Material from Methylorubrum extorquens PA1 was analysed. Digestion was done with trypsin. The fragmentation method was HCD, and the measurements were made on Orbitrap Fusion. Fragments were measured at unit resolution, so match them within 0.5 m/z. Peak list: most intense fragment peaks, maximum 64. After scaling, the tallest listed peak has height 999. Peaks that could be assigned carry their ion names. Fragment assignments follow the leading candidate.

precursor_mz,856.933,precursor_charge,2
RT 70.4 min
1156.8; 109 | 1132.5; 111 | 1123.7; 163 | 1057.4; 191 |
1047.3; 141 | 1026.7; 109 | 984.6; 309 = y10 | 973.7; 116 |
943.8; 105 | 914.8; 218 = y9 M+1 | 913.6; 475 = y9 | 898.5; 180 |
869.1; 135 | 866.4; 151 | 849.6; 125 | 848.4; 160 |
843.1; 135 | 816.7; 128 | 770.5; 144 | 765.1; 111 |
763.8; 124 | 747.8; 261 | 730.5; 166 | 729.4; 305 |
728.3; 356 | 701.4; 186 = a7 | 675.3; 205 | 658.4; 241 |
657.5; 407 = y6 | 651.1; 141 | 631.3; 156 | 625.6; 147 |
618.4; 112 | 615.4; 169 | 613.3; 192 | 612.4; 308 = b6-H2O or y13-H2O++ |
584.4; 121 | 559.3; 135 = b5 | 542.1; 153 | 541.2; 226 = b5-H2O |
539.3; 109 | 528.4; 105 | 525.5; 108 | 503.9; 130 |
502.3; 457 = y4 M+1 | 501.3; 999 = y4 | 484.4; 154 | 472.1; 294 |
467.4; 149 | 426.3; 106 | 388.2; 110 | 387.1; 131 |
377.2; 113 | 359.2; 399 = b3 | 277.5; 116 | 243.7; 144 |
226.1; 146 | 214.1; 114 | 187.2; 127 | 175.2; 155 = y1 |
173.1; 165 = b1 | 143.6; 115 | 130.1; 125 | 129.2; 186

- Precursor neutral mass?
  1711.851 Da = 2 × (m/z − 1.00728).

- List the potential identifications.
  (+43.01)-EADLSAVAGQAGVPQTR
Match probability: 0.90